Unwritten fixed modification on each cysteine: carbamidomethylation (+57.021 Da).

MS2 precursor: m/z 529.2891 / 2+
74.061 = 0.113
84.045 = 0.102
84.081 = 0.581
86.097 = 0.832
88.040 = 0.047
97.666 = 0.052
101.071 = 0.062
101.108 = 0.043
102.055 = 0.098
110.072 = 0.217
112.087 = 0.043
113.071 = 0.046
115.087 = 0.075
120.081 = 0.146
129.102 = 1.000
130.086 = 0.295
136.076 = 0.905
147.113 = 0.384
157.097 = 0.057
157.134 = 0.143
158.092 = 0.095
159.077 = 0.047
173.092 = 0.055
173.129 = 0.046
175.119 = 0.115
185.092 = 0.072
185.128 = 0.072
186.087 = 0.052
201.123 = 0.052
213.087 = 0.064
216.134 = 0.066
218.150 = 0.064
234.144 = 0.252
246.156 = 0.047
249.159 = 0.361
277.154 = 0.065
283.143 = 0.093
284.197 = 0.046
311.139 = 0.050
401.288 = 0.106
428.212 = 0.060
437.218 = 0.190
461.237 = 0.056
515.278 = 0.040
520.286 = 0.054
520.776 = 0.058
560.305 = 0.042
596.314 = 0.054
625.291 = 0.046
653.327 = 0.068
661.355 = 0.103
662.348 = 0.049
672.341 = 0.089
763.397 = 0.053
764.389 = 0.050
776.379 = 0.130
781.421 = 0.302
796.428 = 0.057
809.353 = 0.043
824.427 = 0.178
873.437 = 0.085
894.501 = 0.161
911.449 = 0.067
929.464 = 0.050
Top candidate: YLYRVQ(+0.98)SK, very high, 98%
Elemental formula: C49H76N12O14 | Calculated monoisotopic mass: 1056.5604 Da | Precursor mass error: +3.1 ppm | Matched intensity: 63% | Bond coverage: 5 of 7 | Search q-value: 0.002 | Residues whose order the peaks leave open: Y3-R4, V5-Q6
Peak assignments: y1 = 147.11; y2 = 234.14; y6 = 781.42; y7 = 894.50; b2 = 277.15; b4 = 596.31; b6 = 824.43; y1-H2O = 129.10; y1-NH3 = 130.09; y2-H2O = 216.13; y6-NH3 = 764.39; a2 = 249.16; a6 = 796.43; precursor-H2O^2+ = 520.29; precursor-NH3^2+ = 520.78; K-NH3 immonium = 84.08; L/I immonium = 86.10; K immonium = 101.11; R-NH3 immonium = 112.09; Y immonium = 136.08

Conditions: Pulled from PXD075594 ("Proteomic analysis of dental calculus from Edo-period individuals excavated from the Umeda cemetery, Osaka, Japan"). Recorded for this sample: organism: Homo sapiens; material: dental calculus (archaeological). The protease used was trypsin. Fragmentation by HCD; spectra measured on Q Exactive Plus.